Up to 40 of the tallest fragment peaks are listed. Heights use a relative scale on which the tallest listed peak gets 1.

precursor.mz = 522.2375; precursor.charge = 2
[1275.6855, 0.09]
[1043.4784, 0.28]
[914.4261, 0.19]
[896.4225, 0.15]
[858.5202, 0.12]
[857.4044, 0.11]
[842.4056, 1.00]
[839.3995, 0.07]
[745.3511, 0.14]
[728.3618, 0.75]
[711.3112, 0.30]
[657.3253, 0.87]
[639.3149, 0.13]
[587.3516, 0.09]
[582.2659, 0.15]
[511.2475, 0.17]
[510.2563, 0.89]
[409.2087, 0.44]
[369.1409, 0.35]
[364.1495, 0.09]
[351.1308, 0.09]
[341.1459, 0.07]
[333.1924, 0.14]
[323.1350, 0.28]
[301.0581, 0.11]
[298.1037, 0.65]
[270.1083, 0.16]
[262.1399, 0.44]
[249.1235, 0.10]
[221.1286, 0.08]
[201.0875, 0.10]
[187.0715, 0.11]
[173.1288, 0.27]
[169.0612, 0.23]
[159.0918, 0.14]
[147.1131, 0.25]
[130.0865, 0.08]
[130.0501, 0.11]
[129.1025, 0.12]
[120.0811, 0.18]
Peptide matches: {"EGEAFTFDK": "very strong"}
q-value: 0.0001; Measured neutral mass: 1042.460 Da
Marked peaks: 120.0811 (F immonium) | 129.1025 (y1-H2O) | 130.0865 (y1-NH3) | 147.1131 (y1) | 169.0612 (b2-H2O) | 187.0715 (b2) | 201.0875 (int(EA)) | 221.1286 (int(FT-CO)) | 249.1235 (int(FT)) | 262.1399 (y2) | 298.1037 (b3-H2O) | 364.1495 (int(TFD)) | 369.1409 (b4-H2O) | 409.2087 (y3) | 510.2563 (y4) | 639.3149 (y5-H2O) | 657.3253 (y5) | 728.3618 (y6) | 839.3995 (y7-H2O) | 857.4044 (y7) | 896.4225 (y8-H2O) | 914.4261 (y8)

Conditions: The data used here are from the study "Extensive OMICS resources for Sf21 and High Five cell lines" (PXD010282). The study covers Spodoptera frugiperda and Trichoplusia ni. Conditions of this sample: strain: High Five; material: cells; extract: tryptic peptides, high pH reversed-phase prefractionated; method: MaxQuant Andromeda peak list, HCD FTMS. The peptides come from proteins digested with trypsin. Fragments with a clear isotope pattern were recalculated as singly charged ions.